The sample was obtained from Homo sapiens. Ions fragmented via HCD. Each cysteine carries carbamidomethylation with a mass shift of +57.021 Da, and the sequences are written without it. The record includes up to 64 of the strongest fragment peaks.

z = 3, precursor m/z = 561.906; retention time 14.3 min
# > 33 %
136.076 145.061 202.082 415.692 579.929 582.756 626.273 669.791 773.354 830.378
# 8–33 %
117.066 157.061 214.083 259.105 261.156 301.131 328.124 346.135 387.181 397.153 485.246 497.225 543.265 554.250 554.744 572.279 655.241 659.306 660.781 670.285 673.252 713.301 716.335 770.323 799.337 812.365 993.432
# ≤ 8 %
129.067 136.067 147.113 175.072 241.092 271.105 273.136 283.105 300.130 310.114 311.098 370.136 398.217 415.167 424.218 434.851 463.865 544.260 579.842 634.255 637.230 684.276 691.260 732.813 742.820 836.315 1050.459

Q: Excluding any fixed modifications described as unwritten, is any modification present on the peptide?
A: No, nothing to report.

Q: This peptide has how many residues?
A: Its length is 21 residues.

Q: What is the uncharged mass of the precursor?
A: 1682.696 Da, i.e. (m/z − 1.00728) × 3.

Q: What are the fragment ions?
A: 147.113 is y1+ +K; 398.217 is y4+ +GGH; 485.246 is y5+ +S; 572.279 is y6+ +S; 659.306 is y7+ +S; 716.335 is y8+ +G; 773.354 is y9+ +G; 387.181 is y9++; 830.378 is y10+ +G; 415.692 is y10++; 993.432 is y11+ +Y; 497.225 is y11++; 1050.459 is y12+ +G; 554.250 is y13++ +G; 582.756 is y14++ +G; 626.273 is y15++ +S; 669.791 is y16++ +S; 713.301 is y17++ +S; 770.323 is y19++ +GG; 145.061 is b2+ +SG; 202.082 is b3+ +G; 259.105 is b4+ +G; 346.135 is b5+ +S; 634.255 is b9+; 691.260 is b10+ +G; 812.365 is y10-H2O+; 660.781 is y16-H2O++; 732.813 is y18-H2O++; 241.092 is b4-H2O+; 328.124 is b5-H2O+; 673.252 is b10-H2O+; 836.315 is b11-H2O+; 117.066 is a2+; 157.061 is int. SS-H2O; 175.072 is int. SS; 136.076 is imm. Y

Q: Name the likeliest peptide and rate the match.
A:
#1 SGGGSSSGGGYGGGSSSGGHK (confidence 0.99)

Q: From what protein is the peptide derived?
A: Keratin, type I cytoskeletal 10 (KRT10, P13645), residues 547 to 567.

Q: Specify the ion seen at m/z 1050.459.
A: Ion: y12+. m/z: 1050.459. Corresponds to the last 12 residues (GYGGGSSSGGHK), charge 1+.

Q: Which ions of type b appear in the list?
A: b2, b3, b4, b5, b9 and b10.

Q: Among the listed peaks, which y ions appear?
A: y1, y4, y5, y6, y7, y8, y9, y10, y11, y12, y13, y14, y15, y16, y17 and y19.